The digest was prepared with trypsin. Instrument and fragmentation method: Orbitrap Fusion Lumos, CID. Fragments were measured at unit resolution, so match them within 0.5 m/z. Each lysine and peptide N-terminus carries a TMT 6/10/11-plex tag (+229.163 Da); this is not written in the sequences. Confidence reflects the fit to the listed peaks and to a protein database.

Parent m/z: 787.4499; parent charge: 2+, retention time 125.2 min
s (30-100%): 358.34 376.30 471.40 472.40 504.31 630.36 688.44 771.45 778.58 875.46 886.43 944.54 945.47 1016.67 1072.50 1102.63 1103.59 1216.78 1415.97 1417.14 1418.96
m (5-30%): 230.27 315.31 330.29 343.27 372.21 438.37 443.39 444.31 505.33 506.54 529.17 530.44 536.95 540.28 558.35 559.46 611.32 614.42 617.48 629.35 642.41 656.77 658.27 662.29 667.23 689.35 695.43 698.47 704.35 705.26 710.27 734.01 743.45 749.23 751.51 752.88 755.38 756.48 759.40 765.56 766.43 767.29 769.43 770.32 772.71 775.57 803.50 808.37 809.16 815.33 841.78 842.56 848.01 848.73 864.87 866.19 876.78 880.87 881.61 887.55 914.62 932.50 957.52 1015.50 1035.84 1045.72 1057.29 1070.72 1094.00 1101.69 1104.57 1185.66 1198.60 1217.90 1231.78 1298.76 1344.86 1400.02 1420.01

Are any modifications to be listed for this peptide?
No, nothing to report.

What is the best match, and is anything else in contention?
QLSAWEAGILTR (99%)

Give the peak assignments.
1103.59 [y10]; 778.58 [p-H2O++]; 630.36 [y6]; 1216.78 [y11]; 944.54 [b6]; 358.34 [b1]; 1016.67 [y9]; 945.47 [y8]; 471.40 [b2]; 1072.50 [b8]; 629.35 [b4]; 558.35 [b3]; 815.33 [b5]; 1015.50 [b7]; 1185.66 [b9]; 759.40 [y7]; 330.29 [a1]; 540.28 [b3-H2O]; 611.32 [b4-H2O]; 1298.76 [b10]; 372.21 [y3-NH3]; 1217.90 [y11 isotope]; 443.39 [a2]; 1104.57 [y10 isotope]; 530.44 [a3]

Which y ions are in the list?
y6, y7, y8, y9, y10 and y11.

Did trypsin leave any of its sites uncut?
The peptide contains none.

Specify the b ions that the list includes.
b1, b2, b3, b4, b5, b6, b7, b8, b9 and b10.

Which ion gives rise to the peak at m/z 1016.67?
What appears at m/z 1016.67 is y9, namely the last 9 residues (AWEAGILTR), charge 1+.